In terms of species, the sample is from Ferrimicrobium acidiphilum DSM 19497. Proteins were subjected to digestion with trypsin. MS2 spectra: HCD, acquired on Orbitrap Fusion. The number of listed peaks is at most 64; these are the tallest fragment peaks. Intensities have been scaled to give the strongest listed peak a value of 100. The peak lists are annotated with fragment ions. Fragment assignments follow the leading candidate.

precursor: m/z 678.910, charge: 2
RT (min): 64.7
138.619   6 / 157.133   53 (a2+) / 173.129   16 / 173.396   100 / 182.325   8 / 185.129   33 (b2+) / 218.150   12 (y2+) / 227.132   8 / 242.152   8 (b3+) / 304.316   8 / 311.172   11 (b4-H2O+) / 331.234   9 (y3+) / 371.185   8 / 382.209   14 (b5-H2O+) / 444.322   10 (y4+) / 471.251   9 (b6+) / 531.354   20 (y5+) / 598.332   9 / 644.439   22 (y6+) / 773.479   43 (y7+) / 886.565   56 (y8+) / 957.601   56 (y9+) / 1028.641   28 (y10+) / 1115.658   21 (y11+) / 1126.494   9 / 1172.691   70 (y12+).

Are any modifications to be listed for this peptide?
No, nothing to report.

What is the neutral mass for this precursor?
1355.805 Da, from (m/z − 1.00728) × 2.

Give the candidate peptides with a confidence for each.
ALGSAALEISLLAK
Est. probability: 0.99

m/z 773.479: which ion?
m/z 773.479, ion y7+, the last 7 residues (EISLLAK), charge 1+.

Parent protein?
Inositol-1-monophosphatase (suhB3, A0A0D8FS16), residues 165 to 178.

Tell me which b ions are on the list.
b2, b3 and b6.